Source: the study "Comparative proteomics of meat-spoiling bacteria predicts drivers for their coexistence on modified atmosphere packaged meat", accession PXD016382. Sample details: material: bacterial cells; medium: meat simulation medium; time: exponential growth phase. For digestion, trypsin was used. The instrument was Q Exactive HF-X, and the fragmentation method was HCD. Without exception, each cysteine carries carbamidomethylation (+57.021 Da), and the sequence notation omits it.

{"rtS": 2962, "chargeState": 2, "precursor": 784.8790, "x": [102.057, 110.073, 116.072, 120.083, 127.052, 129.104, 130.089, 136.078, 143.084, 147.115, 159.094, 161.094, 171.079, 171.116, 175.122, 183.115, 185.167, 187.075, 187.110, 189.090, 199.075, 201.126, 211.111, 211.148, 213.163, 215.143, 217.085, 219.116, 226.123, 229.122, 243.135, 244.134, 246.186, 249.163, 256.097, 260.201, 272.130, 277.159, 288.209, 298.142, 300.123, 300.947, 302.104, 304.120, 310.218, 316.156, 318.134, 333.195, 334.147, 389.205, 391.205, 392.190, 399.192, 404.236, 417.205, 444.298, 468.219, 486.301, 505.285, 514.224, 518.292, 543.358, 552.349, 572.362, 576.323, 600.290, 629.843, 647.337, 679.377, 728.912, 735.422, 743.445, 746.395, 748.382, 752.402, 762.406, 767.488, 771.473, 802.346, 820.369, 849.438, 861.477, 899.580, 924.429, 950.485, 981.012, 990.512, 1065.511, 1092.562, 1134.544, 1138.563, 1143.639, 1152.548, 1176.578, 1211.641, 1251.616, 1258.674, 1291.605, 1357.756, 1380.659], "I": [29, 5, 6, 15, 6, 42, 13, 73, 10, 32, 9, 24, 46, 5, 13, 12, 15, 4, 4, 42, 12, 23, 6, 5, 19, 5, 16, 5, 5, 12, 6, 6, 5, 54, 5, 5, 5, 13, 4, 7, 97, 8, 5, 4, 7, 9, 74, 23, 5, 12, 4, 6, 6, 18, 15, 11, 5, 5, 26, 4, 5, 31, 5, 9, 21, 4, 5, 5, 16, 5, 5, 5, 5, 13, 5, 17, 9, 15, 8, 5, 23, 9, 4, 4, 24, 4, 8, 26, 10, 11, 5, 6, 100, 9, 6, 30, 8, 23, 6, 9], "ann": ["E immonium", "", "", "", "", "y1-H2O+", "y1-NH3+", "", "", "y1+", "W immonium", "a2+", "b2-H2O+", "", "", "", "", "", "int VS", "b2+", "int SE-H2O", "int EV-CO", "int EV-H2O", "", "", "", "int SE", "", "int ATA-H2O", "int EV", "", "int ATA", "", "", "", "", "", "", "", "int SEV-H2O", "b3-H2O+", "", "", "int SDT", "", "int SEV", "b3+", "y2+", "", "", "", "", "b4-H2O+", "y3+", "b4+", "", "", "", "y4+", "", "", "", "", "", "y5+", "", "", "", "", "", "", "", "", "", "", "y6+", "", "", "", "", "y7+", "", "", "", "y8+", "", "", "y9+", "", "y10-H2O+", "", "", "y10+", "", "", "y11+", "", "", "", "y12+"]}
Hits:
1. TSEVSDTSWATAWK (0.99)
Modifications: none | Monoisotopic mass: 1567.7155 Da | Explained intensity: 58% | Backbone bonds with an ion: 12 of 13 | Residues the ladder does not order: T1-S2
Likely interfering peptide: YLDGEEITEEELK, charge 2, m/z 784.38; its peaks: y2+ 260.201, b2+ 277.159, b3+ 392.190, y4+ 518.292, y5+ 647.337, y6+ 748.382, y8+ 990.512, y10+ 1176.578, y11+ 1291.605